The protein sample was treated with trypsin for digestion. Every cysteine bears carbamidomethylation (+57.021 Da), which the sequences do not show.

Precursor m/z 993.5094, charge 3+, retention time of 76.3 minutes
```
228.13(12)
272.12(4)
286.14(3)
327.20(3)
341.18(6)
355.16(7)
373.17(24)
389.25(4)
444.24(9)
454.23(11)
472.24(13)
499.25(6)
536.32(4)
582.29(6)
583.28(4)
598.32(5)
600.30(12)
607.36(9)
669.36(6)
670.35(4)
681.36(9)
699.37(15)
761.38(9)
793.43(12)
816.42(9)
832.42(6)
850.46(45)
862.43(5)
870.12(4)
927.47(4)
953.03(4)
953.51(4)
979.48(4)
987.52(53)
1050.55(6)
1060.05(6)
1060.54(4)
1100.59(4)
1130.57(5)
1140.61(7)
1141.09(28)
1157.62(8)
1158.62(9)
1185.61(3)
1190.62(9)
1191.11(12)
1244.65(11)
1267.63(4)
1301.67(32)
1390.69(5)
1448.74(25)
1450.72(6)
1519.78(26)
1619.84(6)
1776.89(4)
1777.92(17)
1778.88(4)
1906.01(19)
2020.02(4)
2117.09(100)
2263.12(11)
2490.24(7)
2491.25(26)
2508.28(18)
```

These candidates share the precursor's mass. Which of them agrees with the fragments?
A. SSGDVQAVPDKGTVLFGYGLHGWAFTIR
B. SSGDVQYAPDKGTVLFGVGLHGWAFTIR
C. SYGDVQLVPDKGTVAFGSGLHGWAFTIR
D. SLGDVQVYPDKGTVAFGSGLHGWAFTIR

Best fit: D

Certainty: 0.99
Assignments: y20 2117.09; y8 987.52; y7 850.46; y12 1301.67; y14 1519.78; y13 1448.74; b4 373.17; b7 699.37; b5 472.24; int. VQ 228.13; y6 793.43; b6 600.30; y11 1244.65; b5-H2O 454.23; y21-NH3 2263.12; b7-H2O 681.36; a5 444.24; y5 607.36; y10 isotope 1158.62; y10 1157.62; y10-NH3 1140.61; y23-NH3 2490.24; b4-H2O 355.16; int. PDK 341.18; b6-H2O 582.29; int. PDKGT 499.25; y20-NH3++ 1050.55; int. PDKGTV 598.32; b8 862.43; y9 1100.59; y3 389.25; int. GDV 272.12; y19 2020.02; y4 536.32; int. LGD 286.14; int. VQV 327.20